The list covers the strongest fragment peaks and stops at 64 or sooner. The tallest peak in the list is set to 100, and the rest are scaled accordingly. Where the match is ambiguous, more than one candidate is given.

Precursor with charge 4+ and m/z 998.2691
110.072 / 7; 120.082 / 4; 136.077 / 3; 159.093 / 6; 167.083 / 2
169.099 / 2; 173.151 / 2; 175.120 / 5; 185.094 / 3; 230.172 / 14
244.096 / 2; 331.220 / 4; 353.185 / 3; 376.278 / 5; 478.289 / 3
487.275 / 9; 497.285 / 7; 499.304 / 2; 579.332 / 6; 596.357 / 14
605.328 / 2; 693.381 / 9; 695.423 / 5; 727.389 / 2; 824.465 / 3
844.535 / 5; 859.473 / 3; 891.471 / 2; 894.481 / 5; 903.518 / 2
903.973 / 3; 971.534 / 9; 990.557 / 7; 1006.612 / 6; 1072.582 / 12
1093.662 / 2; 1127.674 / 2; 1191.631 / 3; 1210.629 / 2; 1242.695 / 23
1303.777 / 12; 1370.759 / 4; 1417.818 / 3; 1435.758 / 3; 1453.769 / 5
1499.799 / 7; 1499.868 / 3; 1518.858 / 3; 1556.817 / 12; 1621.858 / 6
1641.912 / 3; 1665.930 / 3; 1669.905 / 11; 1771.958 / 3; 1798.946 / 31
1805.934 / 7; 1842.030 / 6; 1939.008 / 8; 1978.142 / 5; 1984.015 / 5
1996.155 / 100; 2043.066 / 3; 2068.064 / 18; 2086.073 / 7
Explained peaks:
  175.120 y(1)
  499.304 y(4)
  596.357 y(5)
  695.423 y(6)
  824.465 y(7)
  971.534 y(8)
  1072.582 y(9)
  605.328 y(10)++
  1453.769 y(12)
  727.389 y(12)++
  1621.858 y(14)
  1805.934 y(16)
  487.275 b(3)
  844.535 b(4)
  1127.674 b(6)
  1242.695 b(7)
  1370.759 b(9)
  1499.799 b(10)
  1556.817 b(11)
  1669.905 b(12)
  1798.946 b(13)
  2086.073 b(15)
  579.332 y(5)-NH3
  1191.631 y(10)-H2O
  1435.758 y(12)-H2O
  894.481 y(16)-H2O++
  891.471 b(13)-NH3++
  2068.064 b(15)-H2O
  1641.912 a(12)
  167.083 PS-H2O internal
  169.099 PA internal
  185.094 PS internal
  244.096 DGA internal
  353.185 PSPA internal
  110.072 immonium H
  120.082 immonium F
  159.093 immonium W
  230.172 intact tag
Possible identities:
- (tmt)-AADK(tmt)PWDGAEGLEWTVPSPAPFHTFEVPPQVR (0.99)
Modifications: a TMT 6/10/11-plex tag on the N-terminus and a TMT 6/10/11-plex tag on K4; Molecular formula: C180[13C]8H275N43[15N]2O51; Error: -1.1 ppm; Intensity explained: 56%; Bond coverage: 21 of 31; Protein: Cytochrome c oxidase subunit 1 (ctaD, Q0KES7); Protein positions: 504-535; Protein's organism: Cupriavidus necator

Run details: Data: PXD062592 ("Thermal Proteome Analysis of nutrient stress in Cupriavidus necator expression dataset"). The sample material stems from Cupriavidus necator H16. Protease: trypsin. Data acquired on Q Exactive. The peak lists were processed by MaxQuant, which moves fragments of known charge to their 1+ m/z.